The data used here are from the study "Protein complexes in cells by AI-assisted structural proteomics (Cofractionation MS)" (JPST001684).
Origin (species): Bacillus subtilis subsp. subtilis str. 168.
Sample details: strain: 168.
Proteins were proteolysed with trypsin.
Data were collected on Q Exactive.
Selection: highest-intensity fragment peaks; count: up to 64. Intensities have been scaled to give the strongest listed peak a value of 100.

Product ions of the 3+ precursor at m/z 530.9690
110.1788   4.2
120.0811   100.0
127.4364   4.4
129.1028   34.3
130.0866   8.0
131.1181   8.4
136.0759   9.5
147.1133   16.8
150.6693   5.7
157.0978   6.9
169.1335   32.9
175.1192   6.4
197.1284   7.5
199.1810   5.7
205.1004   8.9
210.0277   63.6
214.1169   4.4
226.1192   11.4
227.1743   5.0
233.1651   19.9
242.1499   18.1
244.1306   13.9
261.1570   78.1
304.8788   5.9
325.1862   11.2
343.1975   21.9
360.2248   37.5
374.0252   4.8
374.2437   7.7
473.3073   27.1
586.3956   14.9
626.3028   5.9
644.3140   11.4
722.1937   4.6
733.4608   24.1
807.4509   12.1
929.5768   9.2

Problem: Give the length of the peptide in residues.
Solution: 14 amino acid residues.

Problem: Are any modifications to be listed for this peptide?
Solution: No, none to report.

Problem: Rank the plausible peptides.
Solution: LQTMSTPVFLIVNK
Confidence: 0.99
Lower-ranked matches: nothing close

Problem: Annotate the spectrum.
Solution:
147.1133	y_1+
261.1570	y_2+
360.2248	y_3+
473.3073	y_4+
586.3956	y_5+
733.4608	y_6+
929.5768	y_8+
242.1499	b_2+
343.1975	b_3+
129.1028	y_1-H2O+
130.0866	y_1-NH3+
244.1306	y_2-NH3+
325.1862	b_3-H2O+
644.3140	b_6-H2O+
169.1335	internal-PV-CO
197.1284	internal-PV
199.1810	internal-LI-CO
214.1169	internal-VN
227.1743	internal-LI
374.2437	internal-FLI
120.0811	immonium F

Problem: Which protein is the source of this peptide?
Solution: GTPase Era (era, P42182), residues 112 to 125.

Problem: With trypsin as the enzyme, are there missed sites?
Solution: It has none.

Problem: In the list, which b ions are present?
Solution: b2 and b3.

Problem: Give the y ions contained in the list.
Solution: y1, y2, y3, y4, y5, y6 and y8.